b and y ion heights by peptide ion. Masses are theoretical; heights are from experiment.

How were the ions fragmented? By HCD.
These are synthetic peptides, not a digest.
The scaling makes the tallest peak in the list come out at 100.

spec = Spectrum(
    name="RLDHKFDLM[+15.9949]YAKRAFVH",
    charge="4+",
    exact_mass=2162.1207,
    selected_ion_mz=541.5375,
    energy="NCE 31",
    mz=np.array([156.077, 255.145, 261.643, 325.690, 385.219, 399.224, 456.738, 496.277, 505.259, 513.280, 522.278, 547.957, 569.795, 587.979, 593.643, 626.337, 637.002, 650.373, 670.024, 683.850, 757.385, 821.432]),
    height=np.array([100, 4, 4, 51, 59, 17, 7, 3, 4, 7, 23, 12, 3, 3, 26, 9, 6, 3, 13, 10, 20, 3]),
    ion=["y1", "y2", "b4(2+)", "b5(2+)", "b3", "b6(2+)", "b7(2+)", "y8(2+)", "y12(3+)", "b8(2+)", "b4", "y13(3+)", "y9(2+)", "b14(3+)", "y14(3+)", "y10(2+)", "b15(3+)", "b5", "b16(3+)", "y11(2+)", "y12(2+)", "y13(2+)"]
)

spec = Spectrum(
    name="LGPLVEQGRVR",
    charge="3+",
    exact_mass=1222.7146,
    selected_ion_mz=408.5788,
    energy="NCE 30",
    mz=np.array([171.113, 175.119, 268.166, 274.187, 308.188, 372.709, 422.243, 478.785, 487.310, 527.312, 555.823, 615.369, 744.411, 843.480]),
    height=np.array([7, 7, 7, 1, 8, 14, 71, 73, 2, 46, 100, 3, 3, 2]),
    ion=["b2", "y1", "b3", "y2", "y5(2+)", "y6(2+)", "y7(2+)", "y8(2+)", "y4", "y9(2+)", "y10(2+)", "y5", "y6", "y7"]
)

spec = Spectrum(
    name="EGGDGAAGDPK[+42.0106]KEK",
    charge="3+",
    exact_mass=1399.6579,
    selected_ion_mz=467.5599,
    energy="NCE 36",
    mz=np.array([147.113, 187.071, 244.093, 276.155, 336.208, 393.721, 404.250, 422.232, 457.751, 487.178, 493.269, 521.780, 574.356, 579.293, 607.804, 636.315, 671.409, 786.436, 843.457, 914.494, 985.531]),
    height=np.array([10, 2, 27, 8, 76, 10, 18, 20, 52, 2, 12, 22, 13, 4, 3, 2, 100, 8, 28, 19, 2]),
    ion=["y1", "b2", "b3", "y2", "y5(2+)", "y6(2+)", "y3", "y7(2+)", "y8(2+)", "b6", "y9(2+)", "y10(2+)", "y4", "y11(2+)", "y12(2+)", "y13(2+)", "y5", "y6", "y7", "y8", "y9"]
)

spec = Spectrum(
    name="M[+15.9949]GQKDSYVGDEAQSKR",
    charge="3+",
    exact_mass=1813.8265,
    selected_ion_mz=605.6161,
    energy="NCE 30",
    mz=np.array([175.119, 205.064, 259.656, 295.174, 303.214, 332.142, 333.123, 359.696, 390.246, 413.674, 417.209, 445.720, 461.218, 463.208, 491.719, 495.254, 518.305, 549.232, 576.245, 576.786, 589.342, 613.753, 620.302, 663.277, 677.815, 718.384, 741.863, 805.892, 826.340, 833.411, 834.403, 890.433, 925.408, 982.430, 989.501, 1097.457, 1226.499]),
    height=np.array([11, 3, 3, 12, 3, 3, 8, 24, 20, 11, 18, 41, 2, 4, 3, 23, 29, 13, 5, 5, 39, 9, 8, 19, 11, 22, 16, 3, 62, 19, 12, 100, 12, 3, 12, 8, 2]),
    ion=["y1", "b2", "y4(2+)", "y5(2+)", "y2", "b6(2+)", "b3", "y6(2+)", "y3", "b7(2+)", "y7(2+)", "y8(2+)", "b4", "b8(2+)", "b9(2+)", "y9(2+)", "y4", "b10(2+)", "b5", "y10(2+)", "y5", "b11(2+)", "y11(2+)", "b6", "y12(2+)", "y6", "y13(2+)", "y14(2+)", "b7", "y7", "y15(2+)", "y8", "b8", "b9", "y9", "b10", "b11"]
)

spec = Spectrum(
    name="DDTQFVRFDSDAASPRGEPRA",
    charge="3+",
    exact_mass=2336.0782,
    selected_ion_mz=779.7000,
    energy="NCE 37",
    mz=np.array([231.061, 332.109, 343.209, 435.233, 460.167, 470.752, 506.270, 529.273, 607.300, 664.813, 738.347, 862.405, 904.914, 933.424, 997.946, 1009.474, 1011.533, 1124.501, 1211.533, 1326.560]),
    height=np.array([15, 8, 100, 4, 8, 25, 57, 8, 16, 5, 9, 4, 3, 3, 33, 3, 3, 12, 5, 24]),
    ion=["b2", "b3", "y3", "y8(2+)", "b4", "y9(2+)", "y10(2+)", "y5", "y12(2+)", "y13(2+)", "y14(2+)", "b7", "b16(2+)", "b17(2+)", "b18(2+)", "b8", "y10", "b9", "b10", "b11"]
)

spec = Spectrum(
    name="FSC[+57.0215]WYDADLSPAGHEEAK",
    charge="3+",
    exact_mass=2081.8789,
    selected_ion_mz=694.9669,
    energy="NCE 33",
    mz=np.array([147.113, 218.150, 235.108, 307.151, 335.661, 347.193, 371.180, 395.138, 419.706, 463.222, 476.235, 519.764, 577.278, 581.218, 612.796, 613.294, 670.315, 741.353, 744.281, 751.842, 838.405, 844.881, 859.308, 924.896, 925.437, 930.345, 968.413, 968.894, 1038.521, 1045.372, 1153.548, 1224.585, 1339.612, 1502.676]),
    height=np.array([9, 18, 15, 1, 2, 5, 3, 17, 56, 16, 10, 3, 3, 5, 6, 12, 30, 18, 3, 13, 100, 7, 5, 2, 43, 2, 2, 3, 11, 9, 9, 6, 9, 5]),
    ion=["y1", "y2", "b2", "y5(2+)", "y6(2+)", "y3", "y7(2+)", "b3", "y8(2+)", "y9(2+)", "y4", "y10(2+)", "y11(2+)", "b4", "y12(2+)", "y5", "y6", "y7", "b5", "y14(2+)", "y8", "y15(2+)", "b6", "y16(2+)", "y9", "b7", "y17(2+)", "b17(2+)", "y10", "b8", "y11", "y12", "y13", "y14"]
)

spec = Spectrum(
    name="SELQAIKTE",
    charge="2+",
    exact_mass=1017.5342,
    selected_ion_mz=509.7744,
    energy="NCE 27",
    mz=np.array([148.060, 217.082, 249.108, 330.166, 345.195, 377.203, 401.737, 458.225, 490.287, 529.262, 561.324, 642.346, 689.383, 802.467, 871.488]),
    height=np.array([9, 100, 19, 23, 4, 53, 26, 7, 26, 18, 75, 6, 48, 42, 7]),
    ion=["y1", "b2", "y2", "b3", "y6(2+)", "y3", "y7(2+)", "b4", "y4", "b5", "y5", "b6", "y6", "y7", "b8"]
)

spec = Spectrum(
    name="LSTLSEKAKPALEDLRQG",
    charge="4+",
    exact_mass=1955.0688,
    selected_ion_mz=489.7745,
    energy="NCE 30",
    mz=np.array([201.123, 302.171, 360.199, 473.283, 499.767, 502.287, 514.614, 552.309, 563.827, 585.992, 588.310, 599.333, 615.002, 663.380, 717.353, 727.902, 771.418, 827.960, 830.437, 901.474, 998.527]),
    height=np.array([8, 2, 4, 18, 15, 1, 8, 13, 3, 35, 16, 7, 100, 8, 17, 5, 25, 10, 8, 4, 11]),
    ion=["b2", "b3", "y3", "y4", "y9(2+)", "b5", "y14(3+)", "y15(3+)", "b11(2+)", "y16(3+)", "y5", "y11(2+)", "y17(3+)", "y12(2+)", "y6", "y13(2+)", "y14(2+)", "y15(2+)", "y7", "y8", "y9"]
)